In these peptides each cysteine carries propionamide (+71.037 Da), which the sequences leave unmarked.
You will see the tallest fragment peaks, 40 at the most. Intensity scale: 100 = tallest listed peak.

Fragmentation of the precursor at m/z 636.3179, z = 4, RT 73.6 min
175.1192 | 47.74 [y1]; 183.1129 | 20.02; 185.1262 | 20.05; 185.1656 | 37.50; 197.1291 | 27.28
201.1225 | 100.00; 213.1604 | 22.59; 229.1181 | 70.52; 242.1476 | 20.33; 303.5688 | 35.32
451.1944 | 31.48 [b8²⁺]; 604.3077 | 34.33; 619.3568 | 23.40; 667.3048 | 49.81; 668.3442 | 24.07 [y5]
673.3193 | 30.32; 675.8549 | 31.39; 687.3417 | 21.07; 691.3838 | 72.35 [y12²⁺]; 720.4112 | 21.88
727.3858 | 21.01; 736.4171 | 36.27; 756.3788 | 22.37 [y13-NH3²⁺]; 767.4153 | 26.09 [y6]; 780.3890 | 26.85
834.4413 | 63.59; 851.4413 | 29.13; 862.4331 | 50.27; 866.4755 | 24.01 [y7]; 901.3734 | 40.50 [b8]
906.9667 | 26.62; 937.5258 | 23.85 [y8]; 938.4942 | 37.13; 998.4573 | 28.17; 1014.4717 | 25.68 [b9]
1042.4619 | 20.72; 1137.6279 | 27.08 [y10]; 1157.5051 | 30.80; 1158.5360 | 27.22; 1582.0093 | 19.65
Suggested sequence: RPEM(+15.99)GDQALM(+15.99)PFTVAVVHEVQR
Reliability: 90%
Chemical formula: C109H176N32O34S2 | Explained intensity: 27% | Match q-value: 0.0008

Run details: Material from Bos taurus was analysed. The sample: strain: German Holstein; material: kidney cortex and medulla; medium: total mixed ration, 15% crude protein. Protease for the digest: trypsin. The instrument used was Q Exactive HF.